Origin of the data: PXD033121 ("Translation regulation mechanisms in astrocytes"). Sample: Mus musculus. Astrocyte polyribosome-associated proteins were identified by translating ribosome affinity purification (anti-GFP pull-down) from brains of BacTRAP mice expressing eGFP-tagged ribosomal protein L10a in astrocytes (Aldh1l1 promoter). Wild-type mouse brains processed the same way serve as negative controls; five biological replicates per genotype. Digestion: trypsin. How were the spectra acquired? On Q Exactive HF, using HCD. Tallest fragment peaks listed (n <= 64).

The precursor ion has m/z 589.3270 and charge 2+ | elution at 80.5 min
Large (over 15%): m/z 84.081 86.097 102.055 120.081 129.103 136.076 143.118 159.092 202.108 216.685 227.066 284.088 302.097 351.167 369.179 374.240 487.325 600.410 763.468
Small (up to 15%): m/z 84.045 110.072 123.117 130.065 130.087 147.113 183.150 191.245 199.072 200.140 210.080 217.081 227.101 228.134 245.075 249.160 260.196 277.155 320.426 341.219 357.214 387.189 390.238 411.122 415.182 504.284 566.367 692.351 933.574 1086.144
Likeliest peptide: [+42.0106]-SDGIYIINLK [0.85]
Molecular formula: C54H88N12O17
Intensity explained: 70%
Bond coverage: 8 of 9
Precursor neutral mass: 1176.639 Da
Peak annotations:
84.08  immonium K-NH3
86.10  immonium L/I
102.06  a1
129.10  y1-H2O
130.09  y1-NH3
136.08  immonium Y
147.11  y1
200.14  int(IN-CO)
217.08  a2
227.07  b2-H2O
228.13  int(IN)
245.08  b2
249.16  int(IY-CO)
260.20  y2
277.16  int(IY)
284.09  b3-H2O
302.10  b3
341.22  int(IIN)
357.21  y3-NH3
374.24  y3
387.19  a4
390.24  int(IYI)
415.18  b4
487.33  y4
504.28  int(YIIN)
600.41  y5
763.47  y6
933.57  y8